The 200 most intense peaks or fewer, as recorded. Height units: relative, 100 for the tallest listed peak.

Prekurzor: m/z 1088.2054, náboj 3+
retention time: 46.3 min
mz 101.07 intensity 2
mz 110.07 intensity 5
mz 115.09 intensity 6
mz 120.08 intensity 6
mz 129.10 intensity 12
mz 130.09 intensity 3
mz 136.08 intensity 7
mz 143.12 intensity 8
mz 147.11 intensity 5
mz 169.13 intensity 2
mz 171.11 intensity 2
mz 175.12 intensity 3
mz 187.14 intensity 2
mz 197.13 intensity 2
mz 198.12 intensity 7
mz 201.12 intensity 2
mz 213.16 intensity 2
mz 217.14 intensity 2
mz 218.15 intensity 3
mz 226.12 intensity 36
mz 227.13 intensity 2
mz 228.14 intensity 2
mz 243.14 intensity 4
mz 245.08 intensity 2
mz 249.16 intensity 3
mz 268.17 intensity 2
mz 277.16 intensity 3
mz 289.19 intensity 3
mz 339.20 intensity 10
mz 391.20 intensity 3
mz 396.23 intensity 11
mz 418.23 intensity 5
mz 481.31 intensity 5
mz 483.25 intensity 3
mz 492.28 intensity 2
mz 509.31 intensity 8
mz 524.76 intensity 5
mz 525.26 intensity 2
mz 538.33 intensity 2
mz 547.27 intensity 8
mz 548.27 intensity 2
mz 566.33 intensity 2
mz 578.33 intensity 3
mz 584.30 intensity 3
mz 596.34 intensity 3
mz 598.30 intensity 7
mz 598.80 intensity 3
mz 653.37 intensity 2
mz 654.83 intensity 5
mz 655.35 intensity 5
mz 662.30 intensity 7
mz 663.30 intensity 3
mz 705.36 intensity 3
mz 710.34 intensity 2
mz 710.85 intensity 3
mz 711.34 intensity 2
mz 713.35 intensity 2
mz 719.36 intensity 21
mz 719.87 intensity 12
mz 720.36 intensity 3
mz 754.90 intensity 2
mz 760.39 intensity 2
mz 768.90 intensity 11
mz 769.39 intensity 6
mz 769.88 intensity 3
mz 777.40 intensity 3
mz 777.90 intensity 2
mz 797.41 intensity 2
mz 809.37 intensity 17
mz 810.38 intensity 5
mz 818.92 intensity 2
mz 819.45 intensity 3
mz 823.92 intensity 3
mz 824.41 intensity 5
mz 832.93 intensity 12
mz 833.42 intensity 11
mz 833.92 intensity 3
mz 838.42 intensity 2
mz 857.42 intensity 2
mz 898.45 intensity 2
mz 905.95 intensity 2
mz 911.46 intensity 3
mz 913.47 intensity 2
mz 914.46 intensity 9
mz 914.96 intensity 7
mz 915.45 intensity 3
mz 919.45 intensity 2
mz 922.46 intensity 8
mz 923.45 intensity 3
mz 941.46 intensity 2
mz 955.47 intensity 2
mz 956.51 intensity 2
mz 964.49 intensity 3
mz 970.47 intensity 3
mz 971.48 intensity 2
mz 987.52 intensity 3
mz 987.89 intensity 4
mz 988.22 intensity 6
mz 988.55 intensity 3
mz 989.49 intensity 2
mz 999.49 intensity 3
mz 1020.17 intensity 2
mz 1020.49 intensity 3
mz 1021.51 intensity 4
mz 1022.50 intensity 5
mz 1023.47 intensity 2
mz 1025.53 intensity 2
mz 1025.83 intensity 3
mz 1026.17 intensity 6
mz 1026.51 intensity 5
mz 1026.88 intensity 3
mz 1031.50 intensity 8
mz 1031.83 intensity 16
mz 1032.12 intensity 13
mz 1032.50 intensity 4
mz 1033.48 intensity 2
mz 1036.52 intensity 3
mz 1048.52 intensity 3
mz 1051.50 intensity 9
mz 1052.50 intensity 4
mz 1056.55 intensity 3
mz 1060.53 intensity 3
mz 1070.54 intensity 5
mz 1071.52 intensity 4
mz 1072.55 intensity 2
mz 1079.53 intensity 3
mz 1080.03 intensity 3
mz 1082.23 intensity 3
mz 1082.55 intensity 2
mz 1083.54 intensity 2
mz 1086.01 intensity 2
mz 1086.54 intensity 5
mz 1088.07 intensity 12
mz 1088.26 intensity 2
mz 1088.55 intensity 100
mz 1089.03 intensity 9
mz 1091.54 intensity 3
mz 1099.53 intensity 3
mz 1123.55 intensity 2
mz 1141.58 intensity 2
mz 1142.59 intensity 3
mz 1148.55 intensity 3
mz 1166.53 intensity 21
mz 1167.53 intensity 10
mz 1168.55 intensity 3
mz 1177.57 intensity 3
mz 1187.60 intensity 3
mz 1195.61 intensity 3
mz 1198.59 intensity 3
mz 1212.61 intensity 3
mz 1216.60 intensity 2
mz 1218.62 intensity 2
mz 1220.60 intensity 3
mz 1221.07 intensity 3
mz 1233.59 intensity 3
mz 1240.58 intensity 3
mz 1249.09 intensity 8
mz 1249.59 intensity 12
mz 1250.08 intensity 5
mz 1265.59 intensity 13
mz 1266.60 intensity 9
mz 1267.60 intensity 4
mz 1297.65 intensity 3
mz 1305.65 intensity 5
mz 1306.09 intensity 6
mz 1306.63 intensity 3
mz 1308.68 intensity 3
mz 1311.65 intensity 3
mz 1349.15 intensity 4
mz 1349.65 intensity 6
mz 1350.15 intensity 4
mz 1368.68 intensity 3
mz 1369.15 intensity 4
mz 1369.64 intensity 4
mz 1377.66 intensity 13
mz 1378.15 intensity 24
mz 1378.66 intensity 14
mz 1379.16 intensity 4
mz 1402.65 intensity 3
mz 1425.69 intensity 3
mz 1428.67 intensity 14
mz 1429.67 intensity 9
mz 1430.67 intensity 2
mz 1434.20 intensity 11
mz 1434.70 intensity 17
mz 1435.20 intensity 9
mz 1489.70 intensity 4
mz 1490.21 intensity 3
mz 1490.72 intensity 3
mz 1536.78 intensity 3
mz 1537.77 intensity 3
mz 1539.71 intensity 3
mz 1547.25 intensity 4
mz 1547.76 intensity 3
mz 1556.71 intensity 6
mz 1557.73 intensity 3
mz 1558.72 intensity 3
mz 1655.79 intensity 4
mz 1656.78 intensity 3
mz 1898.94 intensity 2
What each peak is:
101.07	imm. Q
110.07	imm. H
120.08	imm. F
129.10	y1-H2O
130.09	y1-NH3
136.08	imm. Y
143.12	a2
147.11	y1
171.11	b2
201.12	y2-NH3
218.15	y2
268.17	b3
289.19	y3
339.20	int(LPQ)
391.20	int(VQY)
396.23	b4
418.23	y4
481.31	a5
492.28	b5-NH3
509.31	b5
538.33	a6
547.27	y5
548.27	y5 isotope
566.33	b6
596.34	int(PQLGSL)
653.37	b7
662.30	y6
663.30	y6 isotope
809.37	y7
810.38	y7 isotope
922.46	y8
1031.50	y28^3+
1031.83	y28^3+ isotope
1033.48	y9-H2O
1051.50	y9
1052.50	y9 isotope
1091.54	y18^2+
1148.55	y19^2+
1166.53	y10
1167.53	y10 isotope
1168.55	y20-NH3^2+
1218.62	b13
1240.58	y22-NH3^2+
1249.09	y22^2+
1249.59	y22^2+ isotope
1250.08	y22^2+ 2nd isotope
1265.59	y11
1266.60	y11 isotope
1267.60	y11 2nd isotope
1349.15	y24^2+
1349.65	y24^2+ isotope
1350.15	y24^2+ 2nd isotope
1369.15	y25-NH3^2+
1369.64	y25-NH3^2+ isotope
1377.66	y25^2+
1378.15	y25^2+ isotope
1378.66	y25^2+ 2nd isotope
1379.16	y25^2+ 3rd isotope
1425.69	y26-NH3^2+
1428.67	y12
1429.67	y12 isotope
1430.67	y12 2nd isotope
1434.20	y26^2+
1434.70	y26^2+ isotope
1435.20	y26^2+ 2nd isotope
1489.70	y27-NH3^2+
1490.21	y27-NH3^2+ isotope
1490.72	y27-NH3^2+ 2nd isotope
1537.77	y28-H2O^2+
1539.71	y13-NH3
1556.71	y13
1557.73	y13 isotope
1558.72	y13 2nd isotope
1655.79	y14
1656.78	y14 isotope
Call: GLPQLGSLGSGNHFLEVQYVDEIFDEEAAK
P(correct): 0.99
Molecular formula: C146H220N36O49; Mass error: +3.5 ppm; Protein match: tRNA-splicing ligase RtcB (rtcB, Q6LXF9); Protein positions: 191-220; Taxon: Methanococcus maripaludis; Measured neutral mass: 3261.594 Da; Residues whose order the peaks leave open: G1-L2, G9-G11, F14-E16

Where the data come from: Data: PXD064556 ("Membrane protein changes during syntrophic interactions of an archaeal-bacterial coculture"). The study covers Nitratidesulfovibrio vulgaris str. Hildenborough and Methanococcus maripaludis S2. The sample: treatment: monoculture; material: whole cells; medium: CCMA medium, anaerobic, 37 °C; time: stationary phase. The digestion used trypsin. The spectra come from Orbitrap Exploris 480, and fragmentation was by HCD.